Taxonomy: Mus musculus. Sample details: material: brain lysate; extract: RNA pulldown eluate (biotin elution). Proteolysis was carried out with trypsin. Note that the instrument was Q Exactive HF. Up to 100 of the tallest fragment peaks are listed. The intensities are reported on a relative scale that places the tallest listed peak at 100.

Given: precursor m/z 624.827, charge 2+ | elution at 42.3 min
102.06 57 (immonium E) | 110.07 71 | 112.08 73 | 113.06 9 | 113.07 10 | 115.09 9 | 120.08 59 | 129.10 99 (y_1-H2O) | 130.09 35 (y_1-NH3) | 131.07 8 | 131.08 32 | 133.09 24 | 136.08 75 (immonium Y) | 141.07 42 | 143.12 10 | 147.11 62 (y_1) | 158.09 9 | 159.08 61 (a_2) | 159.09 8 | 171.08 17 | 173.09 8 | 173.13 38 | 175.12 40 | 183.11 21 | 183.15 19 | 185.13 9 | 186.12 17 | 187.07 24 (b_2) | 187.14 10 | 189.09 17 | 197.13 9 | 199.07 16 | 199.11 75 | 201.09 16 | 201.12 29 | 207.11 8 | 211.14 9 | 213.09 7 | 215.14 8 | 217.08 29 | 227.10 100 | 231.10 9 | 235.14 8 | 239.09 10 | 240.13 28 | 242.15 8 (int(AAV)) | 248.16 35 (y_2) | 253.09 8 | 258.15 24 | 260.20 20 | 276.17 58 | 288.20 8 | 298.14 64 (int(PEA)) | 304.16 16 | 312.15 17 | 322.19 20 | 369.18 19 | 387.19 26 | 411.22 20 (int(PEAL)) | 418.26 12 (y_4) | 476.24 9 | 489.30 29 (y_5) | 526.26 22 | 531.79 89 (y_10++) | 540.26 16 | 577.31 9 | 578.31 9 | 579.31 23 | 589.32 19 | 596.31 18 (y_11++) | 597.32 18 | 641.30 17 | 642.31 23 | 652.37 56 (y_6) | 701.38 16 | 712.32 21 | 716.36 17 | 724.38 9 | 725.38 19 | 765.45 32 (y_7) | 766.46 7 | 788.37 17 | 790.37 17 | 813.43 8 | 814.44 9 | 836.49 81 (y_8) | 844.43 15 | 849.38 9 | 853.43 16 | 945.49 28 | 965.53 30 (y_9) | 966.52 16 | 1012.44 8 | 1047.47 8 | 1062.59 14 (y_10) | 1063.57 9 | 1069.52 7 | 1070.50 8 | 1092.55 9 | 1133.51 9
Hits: {"GEPEALYAAVTK": "firm"}
Modified residues: none
Theoretical neutral mass: 1247.6398 Da
Explained intensity: 36%
Bonds covered: 10 of 11
Order not fixed by the main ion series: A9-V10